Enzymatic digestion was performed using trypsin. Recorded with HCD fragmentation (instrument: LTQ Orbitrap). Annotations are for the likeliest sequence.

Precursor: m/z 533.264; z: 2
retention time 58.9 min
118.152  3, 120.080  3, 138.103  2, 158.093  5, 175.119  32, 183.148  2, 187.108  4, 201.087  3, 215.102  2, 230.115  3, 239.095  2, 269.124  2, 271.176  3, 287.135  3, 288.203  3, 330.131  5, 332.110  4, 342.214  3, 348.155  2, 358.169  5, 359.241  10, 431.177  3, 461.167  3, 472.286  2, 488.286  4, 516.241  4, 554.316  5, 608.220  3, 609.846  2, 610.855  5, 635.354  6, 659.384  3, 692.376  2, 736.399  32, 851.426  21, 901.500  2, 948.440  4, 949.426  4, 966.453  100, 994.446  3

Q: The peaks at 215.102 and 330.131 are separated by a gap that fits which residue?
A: Gap 115.029: aspartate (D), residue mass 115.027.

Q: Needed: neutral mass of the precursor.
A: 1064.513 Da, obtained as 2 × (m/z − 1.00728).

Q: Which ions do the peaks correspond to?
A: y1 175.119, y2 288.203, y3 359.241, y4 488.286, y5 635.354, y6 736.399, y7 851.426, y8 966.453, b2 215.102, b3 330.131, b4 431.177, y1-NH3 158.093, y2-NH3 271.176, y3-NH3 342.214, y8-H2O 948.440, y8-NH3 949.426, a2 187.108, internal EA 201.087, internal DDT 332.110, internal FEA 348.155, imm F 120.080

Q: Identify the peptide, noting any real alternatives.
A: (me2)-ADDTFEALR
Conf.: 90%

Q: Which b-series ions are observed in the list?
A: b2, b3 and b4.

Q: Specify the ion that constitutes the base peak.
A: Ion: y8. m/z: 966.453. Corresponds to the last 8 residues (DDTFEALR), charge 1+.

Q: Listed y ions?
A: y1, y2, y3, y4, y5, y6, y7 and y8.

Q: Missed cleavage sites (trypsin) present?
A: Count: 0.